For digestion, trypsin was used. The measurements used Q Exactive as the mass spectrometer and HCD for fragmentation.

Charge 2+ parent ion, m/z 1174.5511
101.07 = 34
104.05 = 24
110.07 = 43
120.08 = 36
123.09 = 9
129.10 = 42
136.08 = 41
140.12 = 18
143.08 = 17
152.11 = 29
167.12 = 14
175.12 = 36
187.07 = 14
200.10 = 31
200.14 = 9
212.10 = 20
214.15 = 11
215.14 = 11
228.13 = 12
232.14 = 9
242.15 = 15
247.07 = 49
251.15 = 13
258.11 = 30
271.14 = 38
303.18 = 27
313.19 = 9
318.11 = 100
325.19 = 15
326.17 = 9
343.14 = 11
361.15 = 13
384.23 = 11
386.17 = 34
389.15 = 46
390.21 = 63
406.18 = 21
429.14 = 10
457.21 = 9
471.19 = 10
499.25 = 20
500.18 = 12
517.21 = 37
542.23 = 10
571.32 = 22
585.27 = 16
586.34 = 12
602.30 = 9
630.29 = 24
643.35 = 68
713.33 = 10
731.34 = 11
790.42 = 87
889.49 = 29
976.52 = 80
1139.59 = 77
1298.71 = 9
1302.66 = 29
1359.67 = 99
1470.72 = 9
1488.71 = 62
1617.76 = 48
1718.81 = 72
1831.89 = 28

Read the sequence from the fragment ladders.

Charge 2+ and m/z 1174.5511 put the neutral mass of the precursor at 2347.088 Da.

From the C-terminus, the y series, with water plus one proton (19.018) as its origin:
y1 175.12: +156.10 = R
y? 303.18: +128.06 = a gap (could be Q, or A + G, in either order)
y? 390.21: +87.03 = S
y? 643.35: +253.14 = a gap (could be P + R, in either order)
y? 790.42: +147.07 = F
y? 889.49: +99.07 = V
y? 976.52: +87.03 = S
y? 1139.59: +163.07 = Y
y? 1302.66: +163.07 = Y
y? 1359.67: +57.01 = G
y? 1488.71: +129.04 = E
y? 1617.76: +129.05 = E
y? 1718.81: +101.05 = T
y? 1831.89: +113.08 = L/I
End of the y ladder to MH+: 516.20 = an unassigned stretch

b-ion series, N-terminus onward, starting at 1.007 (a proton):
b2 247.07: +246.06 = a gap (could be D + M, in either order)
b3 318.11: +71.04 = A
b4 389.15: +71.04 = A
b5 517.21: +128.06 = Q
b6 630.29: +113.08 = L/I
b7 731.34: +101.05 = T

Together the steps give [246.06]AAQLTEEGYYSVF[253.14]S[128.06]R, with each open stretch written as its mass. L stands for leucine or isoleucine, which have the same mass.

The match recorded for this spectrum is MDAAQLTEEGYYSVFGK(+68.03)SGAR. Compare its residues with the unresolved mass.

The gap of 246.06 is MD, calculated 246.067.
The gap of 253.14 is GK(+68.03), calculated 253.143.
The gap of 128.06 is GA, calculated 128.059.
Total: 2347.079 Da calculated, 2347.088 Da from the precursor.

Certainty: 0.99
Labelled peaks: 175.12 y1, 303.18 y3, 390.21 y4, 643.35 y6, 790.42 y7, 889.49 y8, 976.52 y9, 1139.59 y10, 1302.66 y11, 1359.67 y12, 1488.71 y13, 1617.76 y14, 1718.81 y15, 1831.89 y16, 247.07 b2, 318.11 b3, 389.15 b4, 517.21 b5, 630.29 b6, 731.34 b7, 500.18 b5-NH3, 713.33 b7-H2O, 361.15 a4, 143.08 int AA, 187.07 int DA, 200.10 int AQ, 214.15 int QL-CO, 215.14 int LT, 242.15 int QL, 258.11 int DAA, 271.14 int AAQ, 313.19 int AQL, 384.23 int AAQL, 386.17 int DAAQ, 101.07 imm Q, 104.05 imm M, 120.08 imm F, 136.08 imm Y